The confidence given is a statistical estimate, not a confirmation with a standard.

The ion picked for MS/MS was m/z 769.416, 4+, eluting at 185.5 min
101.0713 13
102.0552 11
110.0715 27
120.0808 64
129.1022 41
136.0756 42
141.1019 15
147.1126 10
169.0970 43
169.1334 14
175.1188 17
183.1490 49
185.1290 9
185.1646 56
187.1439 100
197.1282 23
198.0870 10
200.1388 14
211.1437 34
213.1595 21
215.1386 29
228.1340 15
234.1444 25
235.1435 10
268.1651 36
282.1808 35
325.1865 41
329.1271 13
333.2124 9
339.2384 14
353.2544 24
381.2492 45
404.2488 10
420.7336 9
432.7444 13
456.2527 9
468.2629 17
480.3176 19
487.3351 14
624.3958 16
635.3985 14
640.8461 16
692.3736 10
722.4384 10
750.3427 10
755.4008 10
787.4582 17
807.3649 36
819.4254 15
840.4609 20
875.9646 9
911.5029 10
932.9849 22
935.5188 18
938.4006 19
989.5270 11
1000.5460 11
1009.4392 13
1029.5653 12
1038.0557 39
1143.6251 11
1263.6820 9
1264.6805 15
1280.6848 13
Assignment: VPAIVYGGTAAPLNIELDHNEIYHALRK (confident)
Modified residues: none; Theoretical neutral mass: 3073.6349 Da; Backbone bonds with an ion: 15 of 27; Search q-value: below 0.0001; From protein: Large ribosomal subunit protein bL25 (rplY, Q7WNY3); Position in protein: 25-52; Measured neutral mass: 3073.635 Da
Fragment assignments:
y1: 147.11
y4: 487.34
y5: 624.40
y6: 787.46
y9: 1143.63
y10: 1280.68
y10++: 640.85
y13++: 819.43
y14++: 875.96
y15++: 932.98
y16++: 989.53
y17++: 1038.06
y17+++: 692.37
b2: 197.13
b3: 268.17
b4: 381.25
b5: 480.32
b11: 1000.55
y1-H2O: 129.10
y3-NH3++: 200.14
b9-H2O: 840.46
b10-H2O: 911.50
a2: 169.13
a4: 353.25
PAI internal: 282.18
PLN internal: 325.19
immonium E: 102.06
immonium H: 110.07
immonium Y: 136.08
Further peaks fit a co-eluting peptide: TIPLKPAVEEAFAMGGC(+57.02)EAVSK (3+, m/z 769.05): b2 215.14, y2 234.14, y3 333.21, y4 404.25, y7 750.34, y8 807.36, y9 938.40, y10 1009.44

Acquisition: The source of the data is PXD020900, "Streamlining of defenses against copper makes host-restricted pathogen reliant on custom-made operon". Organism(s): Bordetella bronchiseptica. The sample was digested using trypsin. MS instrument: Q Exactive.